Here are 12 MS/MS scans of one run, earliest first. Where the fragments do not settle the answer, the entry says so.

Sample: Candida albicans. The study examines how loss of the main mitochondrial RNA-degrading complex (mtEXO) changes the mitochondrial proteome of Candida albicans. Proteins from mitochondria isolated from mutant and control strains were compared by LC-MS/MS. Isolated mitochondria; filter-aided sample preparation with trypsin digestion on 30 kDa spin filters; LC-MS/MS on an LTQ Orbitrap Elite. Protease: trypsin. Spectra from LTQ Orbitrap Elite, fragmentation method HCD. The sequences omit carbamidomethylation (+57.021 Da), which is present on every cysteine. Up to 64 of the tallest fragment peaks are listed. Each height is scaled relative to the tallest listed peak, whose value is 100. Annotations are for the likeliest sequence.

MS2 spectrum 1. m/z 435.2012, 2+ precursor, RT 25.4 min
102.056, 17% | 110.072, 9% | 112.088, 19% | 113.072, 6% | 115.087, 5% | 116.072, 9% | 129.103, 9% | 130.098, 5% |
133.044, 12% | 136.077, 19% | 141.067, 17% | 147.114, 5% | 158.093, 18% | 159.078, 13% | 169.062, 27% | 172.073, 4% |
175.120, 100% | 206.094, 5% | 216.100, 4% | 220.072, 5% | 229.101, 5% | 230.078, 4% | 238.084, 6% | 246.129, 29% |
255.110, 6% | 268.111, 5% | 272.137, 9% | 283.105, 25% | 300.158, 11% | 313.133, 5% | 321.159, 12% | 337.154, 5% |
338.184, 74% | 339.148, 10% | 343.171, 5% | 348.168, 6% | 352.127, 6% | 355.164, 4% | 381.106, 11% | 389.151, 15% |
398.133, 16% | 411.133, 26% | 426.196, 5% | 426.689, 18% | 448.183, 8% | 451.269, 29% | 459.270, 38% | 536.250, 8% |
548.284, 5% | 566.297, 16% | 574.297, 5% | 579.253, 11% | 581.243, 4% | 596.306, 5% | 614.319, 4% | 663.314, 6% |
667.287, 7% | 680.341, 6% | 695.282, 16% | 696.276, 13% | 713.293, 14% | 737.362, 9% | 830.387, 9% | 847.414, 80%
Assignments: y1 at 175.120; y4 at 459.270; b3 at 411.133; b5 at 581.243; b6 at 695.282; y1-NH3 at 158.093; y2-NH3 at 272.137; y3-NH3 at 343.171; y5-NH3 at 579.253; a1 at 133.044; a2 at 246.129; a6 at 667.287; precursor-H2O^2+ at 426.196; precursor-NH3^2+ at 426.689; imm R-NH3 at 112.088
Putative peptide: CIDVANR with a sodium ion in place of a proton (+21.982 Da) (unlocalised)
Match confidence: 80%
Runners-up: anything else (20%)

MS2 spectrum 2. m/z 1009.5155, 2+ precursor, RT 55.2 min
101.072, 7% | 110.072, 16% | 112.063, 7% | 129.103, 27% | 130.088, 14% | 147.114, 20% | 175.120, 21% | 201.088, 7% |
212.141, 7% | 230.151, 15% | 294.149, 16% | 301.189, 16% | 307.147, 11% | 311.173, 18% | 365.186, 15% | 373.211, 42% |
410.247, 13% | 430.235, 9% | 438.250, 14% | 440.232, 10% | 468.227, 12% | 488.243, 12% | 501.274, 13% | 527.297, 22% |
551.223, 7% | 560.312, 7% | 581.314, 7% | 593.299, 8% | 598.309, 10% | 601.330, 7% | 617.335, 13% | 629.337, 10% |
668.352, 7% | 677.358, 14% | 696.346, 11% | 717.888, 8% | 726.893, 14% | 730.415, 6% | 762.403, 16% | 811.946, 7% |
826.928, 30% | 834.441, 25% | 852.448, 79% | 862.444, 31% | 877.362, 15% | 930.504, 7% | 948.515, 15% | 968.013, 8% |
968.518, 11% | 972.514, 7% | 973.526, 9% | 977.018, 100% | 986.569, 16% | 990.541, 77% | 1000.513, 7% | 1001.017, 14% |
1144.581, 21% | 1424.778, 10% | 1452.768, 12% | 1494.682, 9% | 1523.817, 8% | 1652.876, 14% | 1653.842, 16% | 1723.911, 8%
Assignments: y1 at 147.114; y2 at 294.149; y3 at 365.186; b5 at 468.227; b6 at 581.314; b7 at 696.346; b8 at 852.448; b11^2+ at 598.309; b13^2+ at 677.358; b14 at 1452.768; b14^2+ at 726.893; b15 at 1523.817; b15^2+ at 762.403; b16 at 1652.876; b16^2+ at 826.928; b17 at 1723.911; b17^2+ at 862.444; y1-H2O at 129.103; y1-NH3 at 130.088; y2-CH4SO at 230.151; y3-CH4SO at 301.189; y4-CH4SO at 430.235; y5-CH4SO at 501.274; b8-H2O at 834.441; b13-H2O^2+ at 668.352; b14-H2O^2+ at 717.888; a2 at 101.072; a14 at 1424.778; precursor-CH4SO^2+ at 977.018; precursor-NH3^2+ at 1000.513; imm H at 110.072; precursor-NH3^2+ M+1 at 1001.017
Putative peptide: AGTTHLDRPVFGTVAEAM[+15.9949]K picked at isotope +1
Match confidence: 99%

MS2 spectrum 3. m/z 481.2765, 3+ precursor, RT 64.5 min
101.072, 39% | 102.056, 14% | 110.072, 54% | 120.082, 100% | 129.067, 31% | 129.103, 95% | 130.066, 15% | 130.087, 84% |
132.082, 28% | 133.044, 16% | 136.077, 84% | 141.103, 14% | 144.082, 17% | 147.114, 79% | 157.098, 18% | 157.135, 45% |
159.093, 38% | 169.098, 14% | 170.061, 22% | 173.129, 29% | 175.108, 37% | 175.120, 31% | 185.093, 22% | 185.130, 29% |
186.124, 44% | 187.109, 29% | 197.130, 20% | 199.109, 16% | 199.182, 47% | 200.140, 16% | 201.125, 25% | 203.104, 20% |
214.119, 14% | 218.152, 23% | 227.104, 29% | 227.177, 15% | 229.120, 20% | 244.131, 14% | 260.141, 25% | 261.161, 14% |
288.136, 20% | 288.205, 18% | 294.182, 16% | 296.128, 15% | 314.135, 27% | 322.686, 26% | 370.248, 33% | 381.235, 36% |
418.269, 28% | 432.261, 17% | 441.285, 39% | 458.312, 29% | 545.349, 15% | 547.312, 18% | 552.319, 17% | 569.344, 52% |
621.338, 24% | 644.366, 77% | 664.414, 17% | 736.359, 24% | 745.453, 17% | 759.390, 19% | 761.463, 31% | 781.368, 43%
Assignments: y1 at 147.114; y2 at 218.152; y4 at 418.269; y5 at 547.312; y6 at 644.366; y6^2+ at 322.686; y7 at 759.390; b2 at 186.124; b4 at 370.248; b5 at 441.285; b6 at 569.344; y1-H2O at 129.103; y1-NH3 at 130.087; y2-H2O at 200.140; y2-NH3 at 201.125; b2-NH3 at 169.098; b3-H2O^2+ at 120.082; b6-NH3 at 552.319; b7-H2O at 664.414; int(PES-H2O) at 296.128; int(PES) at 314.135; imm Q at 101.072; imm E at 102.056
Putative peptide: KGALAQIDPESIAK picked at isotope +1
Match confidence: 99%

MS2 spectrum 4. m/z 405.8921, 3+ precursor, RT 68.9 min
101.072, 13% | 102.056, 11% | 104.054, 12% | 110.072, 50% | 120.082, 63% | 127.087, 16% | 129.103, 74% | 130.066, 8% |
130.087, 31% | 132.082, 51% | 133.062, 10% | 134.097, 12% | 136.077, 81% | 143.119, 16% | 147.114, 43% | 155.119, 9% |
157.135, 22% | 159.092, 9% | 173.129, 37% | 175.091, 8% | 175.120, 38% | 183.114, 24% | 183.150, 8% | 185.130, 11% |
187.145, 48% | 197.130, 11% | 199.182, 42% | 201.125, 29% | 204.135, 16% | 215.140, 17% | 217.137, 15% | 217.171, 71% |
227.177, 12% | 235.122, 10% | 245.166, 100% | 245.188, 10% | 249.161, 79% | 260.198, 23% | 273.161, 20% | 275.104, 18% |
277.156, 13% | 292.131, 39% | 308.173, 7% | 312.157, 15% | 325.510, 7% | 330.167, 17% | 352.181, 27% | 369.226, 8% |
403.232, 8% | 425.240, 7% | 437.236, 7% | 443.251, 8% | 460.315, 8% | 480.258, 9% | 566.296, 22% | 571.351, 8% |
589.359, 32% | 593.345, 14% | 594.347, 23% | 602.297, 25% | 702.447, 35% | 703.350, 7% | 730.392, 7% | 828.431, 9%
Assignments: y1 at 175.120; y3 at 403.232; y4 at 566.296; y5 at 703.350; y5^2+ at 352.181; y7^2+ at 437.236; a1 at 102.056; a2 at 201.125; imm H at 110.072; imm Y at 136.077
Putative peptide: EVIGLHYIDR picked at isotope +1
Match confidence: 75%
Runners-up: anything else (25%)

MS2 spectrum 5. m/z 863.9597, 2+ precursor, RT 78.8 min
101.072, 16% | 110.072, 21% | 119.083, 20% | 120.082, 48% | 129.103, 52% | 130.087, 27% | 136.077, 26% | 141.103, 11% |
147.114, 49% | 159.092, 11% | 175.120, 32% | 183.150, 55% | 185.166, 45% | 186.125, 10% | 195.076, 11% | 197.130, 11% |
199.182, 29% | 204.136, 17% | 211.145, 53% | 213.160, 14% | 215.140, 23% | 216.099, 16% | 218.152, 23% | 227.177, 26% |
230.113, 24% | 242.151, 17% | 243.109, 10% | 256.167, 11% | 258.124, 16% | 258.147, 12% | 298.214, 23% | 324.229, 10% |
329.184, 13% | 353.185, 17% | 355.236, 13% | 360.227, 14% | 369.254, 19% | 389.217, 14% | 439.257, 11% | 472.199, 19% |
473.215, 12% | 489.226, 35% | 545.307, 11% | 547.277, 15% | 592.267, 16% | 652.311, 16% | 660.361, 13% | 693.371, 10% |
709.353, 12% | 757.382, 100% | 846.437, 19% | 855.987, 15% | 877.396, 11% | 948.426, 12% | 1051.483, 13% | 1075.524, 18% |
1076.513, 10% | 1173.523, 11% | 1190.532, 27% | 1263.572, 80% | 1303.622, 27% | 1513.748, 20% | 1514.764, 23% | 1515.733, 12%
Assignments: y1 at 147.114; y2 at 218.152; y7 at 846.437; y10 at 1190.532; y11 at 1303.622; y11^2+ at 652.311; y13 at 1513.748; y13^2+ at 757.382; b2 at 213.160; y1-H2O at 129.103; y1-NH3 at 130.087; a2 at 185.166; int(PLL) at 324.229; int(PLLD) at 439.257; y13 M+1 at 1514.764
Putative peptide: LVPLLDNDEDRDIAK picked at isotope +1
Match confidence: 90%

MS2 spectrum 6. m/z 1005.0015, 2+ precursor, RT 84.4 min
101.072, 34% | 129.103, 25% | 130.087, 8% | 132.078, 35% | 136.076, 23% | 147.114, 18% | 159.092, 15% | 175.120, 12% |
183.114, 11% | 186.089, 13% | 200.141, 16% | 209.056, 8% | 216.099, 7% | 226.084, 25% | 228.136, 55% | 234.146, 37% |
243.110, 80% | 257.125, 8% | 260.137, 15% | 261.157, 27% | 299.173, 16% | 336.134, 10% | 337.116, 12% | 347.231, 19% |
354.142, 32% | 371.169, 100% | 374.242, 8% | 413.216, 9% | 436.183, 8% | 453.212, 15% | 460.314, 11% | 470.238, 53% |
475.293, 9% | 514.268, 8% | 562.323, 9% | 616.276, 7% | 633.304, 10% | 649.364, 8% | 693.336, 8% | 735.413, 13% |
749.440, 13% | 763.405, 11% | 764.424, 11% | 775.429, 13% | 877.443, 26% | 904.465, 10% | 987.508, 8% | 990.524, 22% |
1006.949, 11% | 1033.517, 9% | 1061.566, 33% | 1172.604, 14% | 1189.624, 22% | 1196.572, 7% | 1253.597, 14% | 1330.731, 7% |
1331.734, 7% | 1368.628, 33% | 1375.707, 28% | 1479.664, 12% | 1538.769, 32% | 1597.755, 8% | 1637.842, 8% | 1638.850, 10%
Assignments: y1 at 147.114; y2 at 261.157; y3 at 374.242; y4 at 475.293; y5 at 562.323; y7 at 763.405; y8 at 877.443; y9 at 990.524; y10 at 1061.566; y11 at 1189.624; y12 at 1375.707; y13 at 1538.769; y14 at 1637.842; b2 at 243.110; b3 at 371.169; b4 at 470.238; b5 at 633.304; y1-H2O at 129.103; y1-NH3 at 130.087; y11-NH3 at 1172.604; b2-NH3 at 226.084; b3-NH3 at 354.142; b4-NH3 at 453.212; b5-NH3 at 616.276; int(QV-CO) at 200.141; int(QV) at 228.136; int(QQ) at 257.125; int(ALN) at 299.173; int(ALNN) at 413.216; imm Q at 101.072; imm Y at 136.076; imm W at 159.092; y14 M+1 at 1638.850
Putative peptide: NQQVYWQALNNSSTINK picked at isotope +1
Match confidence: 99%

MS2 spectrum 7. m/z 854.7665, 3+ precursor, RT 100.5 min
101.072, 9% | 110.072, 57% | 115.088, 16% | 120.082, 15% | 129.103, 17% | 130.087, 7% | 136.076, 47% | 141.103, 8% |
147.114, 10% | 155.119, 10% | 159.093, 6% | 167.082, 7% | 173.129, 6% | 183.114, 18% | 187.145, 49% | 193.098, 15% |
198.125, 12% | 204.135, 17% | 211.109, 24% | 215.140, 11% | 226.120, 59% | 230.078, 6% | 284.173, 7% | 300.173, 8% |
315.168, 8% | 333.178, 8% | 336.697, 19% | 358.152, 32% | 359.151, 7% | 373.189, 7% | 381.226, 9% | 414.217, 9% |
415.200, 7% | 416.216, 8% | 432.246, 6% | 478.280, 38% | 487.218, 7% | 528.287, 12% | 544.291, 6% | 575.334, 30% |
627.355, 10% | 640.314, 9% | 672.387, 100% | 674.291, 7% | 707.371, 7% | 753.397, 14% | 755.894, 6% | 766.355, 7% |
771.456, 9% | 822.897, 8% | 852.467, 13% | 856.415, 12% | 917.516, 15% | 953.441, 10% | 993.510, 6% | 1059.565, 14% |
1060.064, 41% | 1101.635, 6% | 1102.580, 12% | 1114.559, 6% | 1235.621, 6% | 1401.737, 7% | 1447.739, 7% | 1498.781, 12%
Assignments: y1 at 147.114; y2 at 204.135; y3 at 333.178; y4 at 432.246; y8 at 917.516; y10 at 1101.635; y21^2+ at 1102.580; b3 at 358.152; b13^2+ at 674.291; b15^2+ at 766.355; b16^2+ at 822.897; y1-H2O at 129.103; y1-NH3 at 130.087; y3-H2O at 315.168; a2 at 193.098; int(PQF) at 373.189; imm Q at 101.072; imm H at 110.072; imm F at 120.082; imm Y at 136.076
Putative peptide: YGHPDGEQPATHGIALPQFLVEGK picked at isotope +1
Match confidence: 90%

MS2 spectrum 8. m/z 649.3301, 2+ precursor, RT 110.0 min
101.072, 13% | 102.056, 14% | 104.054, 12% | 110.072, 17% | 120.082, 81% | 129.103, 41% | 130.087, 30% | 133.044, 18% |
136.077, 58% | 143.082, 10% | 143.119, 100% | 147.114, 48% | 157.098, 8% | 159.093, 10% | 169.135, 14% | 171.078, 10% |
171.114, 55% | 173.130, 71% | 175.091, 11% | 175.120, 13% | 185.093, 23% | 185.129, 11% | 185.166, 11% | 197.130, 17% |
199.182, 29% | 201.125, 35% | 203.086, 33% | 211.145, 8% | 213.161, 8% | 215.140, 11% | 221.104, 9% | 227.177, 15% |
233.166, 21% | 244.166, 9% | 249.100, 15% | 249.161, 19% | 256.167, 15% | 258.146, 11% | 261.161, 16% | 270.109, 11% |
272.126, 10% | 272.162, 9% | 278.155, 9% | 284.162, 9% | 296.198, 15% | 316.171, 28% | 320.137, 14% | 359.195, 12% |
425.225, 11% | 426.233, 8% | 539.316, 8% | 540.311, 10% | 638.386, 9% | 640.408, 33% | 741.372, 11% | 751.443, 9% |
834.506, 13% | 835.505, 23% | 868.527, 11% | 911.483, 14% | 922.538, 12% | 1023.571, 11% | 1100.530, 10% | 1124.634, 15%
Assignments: no ion series assigned
Putative peptide: not identified

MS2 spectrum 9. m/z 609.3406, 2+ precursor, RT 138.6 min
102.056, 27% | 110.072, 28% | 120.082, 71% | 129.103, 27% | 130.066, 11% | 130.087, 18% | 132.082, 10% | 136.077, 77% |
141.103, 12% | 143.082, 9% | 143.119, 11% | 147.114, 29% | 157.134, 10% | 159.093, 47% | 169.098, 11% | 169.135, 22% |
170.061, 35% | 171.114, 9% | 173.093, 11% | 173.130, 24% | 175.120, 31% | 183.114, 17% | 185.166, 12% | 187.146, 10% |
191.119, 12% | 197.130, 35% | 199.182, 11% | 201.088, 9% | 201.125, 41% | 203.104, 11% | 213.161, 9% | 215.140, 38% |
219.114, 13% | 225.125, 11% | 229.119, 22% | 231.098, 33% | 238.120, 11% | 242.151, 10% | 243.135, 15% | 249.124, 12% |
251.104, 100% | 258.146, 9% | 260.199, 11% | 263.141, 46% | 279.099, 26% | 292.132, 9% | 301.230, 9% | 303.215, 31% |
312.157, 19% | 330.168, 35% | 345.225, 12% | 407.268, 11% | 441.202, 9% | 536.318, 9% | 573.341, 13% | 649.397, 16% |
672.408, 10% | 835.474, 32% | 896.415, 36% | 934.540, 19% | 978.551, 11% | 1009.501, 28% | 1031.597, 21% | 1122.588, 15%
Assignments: y1 at 175.120; y3 at 345.225; y5 at 573.341; y6 at 672.408; y7 at 835.474; y8 at 934.540; y9 at 1031.597; imm Y at 136.077; imm W at 159.093
Putative peptide: WPVYVLDVAR
Match confidence: 95%

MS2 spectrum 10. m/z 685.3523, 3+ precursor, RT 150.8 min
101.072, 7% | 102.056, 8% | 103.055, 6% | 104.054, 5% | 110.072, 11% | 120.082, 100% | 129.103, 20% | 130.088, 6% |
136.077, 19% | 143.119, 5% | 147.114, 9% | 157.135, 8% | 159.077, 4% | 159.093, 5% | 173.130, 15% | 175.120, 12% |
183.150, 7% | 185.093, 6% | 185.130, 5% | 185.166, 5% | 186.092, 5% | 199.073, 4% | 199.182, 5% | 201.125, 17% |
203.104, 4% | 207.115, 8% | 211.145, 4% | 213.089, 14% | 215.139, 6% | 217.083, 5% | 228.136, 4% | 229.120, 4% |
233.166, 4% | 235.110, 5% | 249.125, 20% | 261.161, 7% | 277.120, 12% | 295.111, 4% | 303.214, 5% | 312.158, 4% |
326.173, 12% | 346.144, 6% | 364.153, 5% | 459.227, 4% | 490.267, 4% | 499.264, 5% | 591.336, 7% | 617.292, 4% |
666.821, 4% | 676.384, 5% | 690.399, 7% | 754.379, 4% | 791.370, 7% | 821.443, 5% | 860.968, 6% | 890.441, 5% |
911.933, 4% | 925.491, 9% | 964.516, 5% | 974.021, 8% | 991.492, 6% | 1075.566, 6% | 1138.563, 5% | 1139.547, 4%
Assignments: y1 at 147.114; y2 at 261.161; y4 at 499.264; y6 at 791.370; y7 at 890.441; y8 at 991.492; y9 at 1138.563; b2 at 277.120; b3 at 364.153; y1-H2O at 129.103; y1-NH3 at 130.088; b3-H2O at 346.144; b4-H2O at 459.227; a2 at 249.125; int(SI-CO) at 173.130; int(LP-CO) at 183.150; int(PD-CO) at 185.093; int(ES-H2O) at 199.073; int(SI) at 201.125; int(LP) at 211.145; int(PD) at 213.089; int(ES) at 217.083; int(DL) at 229.120; int(LPD) at 326.173; imm E at 102.056; imm H at 110.072; imm F at 120.082; imm Y at 136.077
Putative peptide: FESILPDLFTVYEHTNK picked at isotope +1
Match confidence: 99%

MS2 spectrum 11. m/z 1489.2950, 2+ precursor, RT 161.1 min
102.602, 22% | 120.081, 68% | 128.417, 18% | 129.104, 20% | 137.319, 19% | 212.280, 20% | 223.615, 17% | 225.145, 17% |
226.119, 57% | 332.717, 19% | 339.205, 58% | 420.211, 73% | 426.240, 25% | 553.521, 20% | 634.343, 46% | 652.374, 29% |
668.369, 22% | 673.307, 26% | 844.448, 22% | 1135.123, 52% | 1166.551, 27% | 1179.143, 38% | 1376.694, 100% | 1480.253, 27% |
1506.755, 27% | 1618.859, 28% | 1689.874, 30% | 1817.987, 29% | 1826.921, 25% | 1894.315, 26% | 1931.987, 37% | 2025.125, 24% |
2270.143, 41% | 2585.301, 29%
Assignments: y4 at 420.211; y6 at 634.343; y10 at 1166.551; y12 at 1376.694; y16 at 1817.987; y20^2+ at 1135.123; y1-H2O at 129.104; precursor-NH3^2+ at 1480.253; int(PQL) at 339.205; imm F at 120.081
Putative peptide: GTFTDVSPQLLEALKPIQEQFTISADK picked at isotope +1
Match confidence: 60%
Runners-up: anything else (40%)

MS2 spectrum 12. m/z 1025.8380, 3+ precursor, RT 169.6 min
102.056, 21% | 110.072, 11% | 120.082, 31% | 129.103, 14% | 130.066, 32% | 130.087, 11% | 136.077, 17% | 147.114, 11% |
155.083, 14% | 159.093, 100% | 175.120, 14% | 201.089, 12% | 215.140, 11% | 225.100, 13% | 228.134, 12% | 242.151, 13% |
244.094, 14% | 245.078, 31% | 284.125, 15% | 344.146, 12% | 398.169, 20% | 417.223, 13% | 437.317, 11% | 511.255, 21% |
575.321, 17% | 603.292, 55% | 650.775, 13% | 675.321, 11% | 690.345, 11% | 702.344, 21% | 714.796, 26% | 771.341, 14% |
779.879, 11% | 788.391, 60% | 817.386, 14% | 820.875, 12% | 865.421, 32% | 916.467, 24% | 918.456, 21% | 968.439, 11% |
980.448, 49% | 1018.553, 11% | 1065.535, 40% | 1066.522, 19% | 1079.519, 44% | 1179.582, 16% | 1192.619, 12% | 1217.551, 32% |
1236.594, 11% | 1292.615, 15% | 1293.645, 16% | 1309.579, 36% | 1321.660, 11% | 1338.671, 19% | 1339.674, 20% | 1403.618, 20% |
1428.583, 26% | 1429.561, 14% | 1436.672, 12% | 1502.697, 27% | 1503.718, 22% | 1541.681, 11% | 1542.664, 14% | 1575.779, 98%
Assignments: y1 at 147.114; y11 at 1309.579; b4 at 437.317; b12 at 1339.674; y1-H2O at 129.103; y1-NH3 at 130.087; b11-H2O at 1192.619; b12-H2O at 1321.660; imm E at 102.056; imm F at 120.082; imm W at 159.093
Putative peptide: LPLLISDVN[+0.9840]DEEIAELPTFSDDWENAK picked at isotope +1
Match confidence: 40%
Runners-up: LPLLISDVNDEEIAELPTFSDDWENAK picked at isotope +2 (15%); anything else (45%)
Either deamidation, or the instrument picked a heavier isotope.